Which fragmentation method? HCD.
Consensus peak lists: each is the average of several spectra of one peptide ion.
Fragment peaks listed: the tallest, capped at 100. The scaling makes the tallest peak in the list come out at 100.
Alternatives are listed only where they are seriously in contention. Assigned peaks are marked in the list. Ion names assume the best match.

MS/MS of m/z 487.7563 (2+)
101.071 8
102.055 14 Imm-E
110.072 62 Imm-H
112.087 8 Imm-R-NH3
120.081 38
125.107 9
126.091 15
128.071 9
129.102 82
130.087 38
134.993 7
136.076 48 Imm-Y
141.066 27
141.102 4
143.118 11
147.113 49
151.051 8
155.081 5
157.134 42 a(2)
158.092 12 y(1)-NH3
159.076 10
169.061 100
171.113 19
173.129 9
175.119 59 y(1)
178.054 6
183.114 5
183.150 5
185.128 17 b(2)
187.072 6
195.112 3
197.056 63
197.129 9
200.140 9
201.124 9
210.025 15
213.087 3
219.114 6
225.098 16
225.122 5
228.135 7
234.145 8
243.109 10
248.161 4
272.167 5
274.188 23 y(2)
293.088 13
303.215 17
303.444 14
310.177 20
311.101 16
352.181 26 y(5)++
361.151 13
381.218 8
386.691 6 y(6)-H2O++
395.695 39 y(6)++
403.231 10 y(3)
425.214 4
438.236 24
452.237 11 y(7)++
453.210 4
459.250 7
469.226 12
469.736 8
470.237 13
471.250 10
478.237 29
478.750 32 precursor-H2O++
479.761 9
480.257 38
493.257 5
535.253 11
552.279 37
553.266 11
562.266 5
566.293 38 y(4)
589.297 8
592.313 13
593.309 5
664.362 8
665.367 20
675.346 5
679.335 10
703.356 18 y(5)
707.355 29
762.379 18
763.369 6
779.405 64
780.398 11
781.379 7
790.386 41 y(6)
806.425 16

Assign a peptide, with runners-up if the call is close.
ALSHYEVR
Confidence in the match: 0.99
Other contenders: nothing close